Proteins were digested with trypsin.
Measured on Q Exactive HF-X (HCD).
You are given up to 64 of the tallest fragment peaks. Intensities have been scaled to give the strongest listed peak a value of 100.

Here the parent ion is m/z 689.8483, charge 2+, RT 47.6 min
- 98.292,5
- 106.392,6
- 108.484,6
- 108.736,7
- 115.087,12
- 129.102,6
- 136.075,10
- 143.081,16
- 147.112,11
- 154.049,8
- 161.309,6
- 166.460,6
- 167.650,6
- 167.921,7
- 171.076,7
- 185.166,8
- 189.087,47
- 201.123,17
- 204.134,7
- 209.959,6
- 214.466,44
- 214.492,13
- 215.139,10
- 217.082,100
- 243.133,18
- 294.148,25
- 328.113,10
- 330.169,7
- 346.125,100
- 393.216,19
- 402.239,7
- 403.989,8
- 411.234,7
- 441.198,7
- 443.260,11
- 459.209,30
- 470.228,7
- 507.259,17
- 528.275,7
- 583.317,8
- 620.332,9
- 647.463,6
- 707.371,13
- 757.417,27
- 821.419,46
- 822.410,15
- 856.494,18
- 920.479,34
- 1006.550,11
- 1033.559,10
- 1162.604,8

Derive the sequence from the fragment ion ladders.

The uncharged mass of the precursor at m/z 689.8483 (2+) is 1377.682 Da.

Reading the y ions from the C-terminus, with water plus a proton (19.018) as the start:
y1 147.112: +128.094 = K
y2 294.148: +147.036 = M(+15.99)
y3 393.216: +99.068 = V
y4 507.259: +114.043 = N
y5 620.332: +113.073 = L/I
y6 707.371: +87.039 = S
y7 821.419: +114.048 = N
y8 920.479: +99.060 = V
y9 1033.559: +113.080 = L/I
y10 1162.604: +129.045 = E
What is left from the last y ion to MH+: 216.09 = tentatively D + T, or E + S, order unknown

The b ladder begins at 1.007 (a proton) and is read from the N-terminus:
b2 217.082: +216.075 = tentatively D + T, or E + S, order unknown
b3 346.125: +129.043 = E
b4 459.209: +113.084 = L/I

Together the steps give [gap 216.075]ELVNSLNVM[Oxidation]K, with each open stretch written as its mass. I and L are not distinguished.

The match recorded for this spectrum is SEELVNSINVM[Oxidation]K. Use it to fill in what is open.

The gap of 216.075 is SE, calculated 216.075.
Whole peptide: calculated 1377.681 Da, measured 1377.682.

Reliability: confident, 99%
Interpreted peaks: y1-H2O 129.102; y1 147.112; a2 189.087; int(SI) 201.123; int(EL-CO) 215.139; b2 217.082; int(EL) 243.133; y2 294.148; b3-H2O 328.113; b3 346.125; y3 393.216; b4-H2O 441.198; y4-CH4SO 443.260; b4 459.209; y4 507.259; y5 620.332; y6 707.371; y7-CH4SO 757.417; y7 821.419; y8 920.479; y9 1033.559; y10 1162.604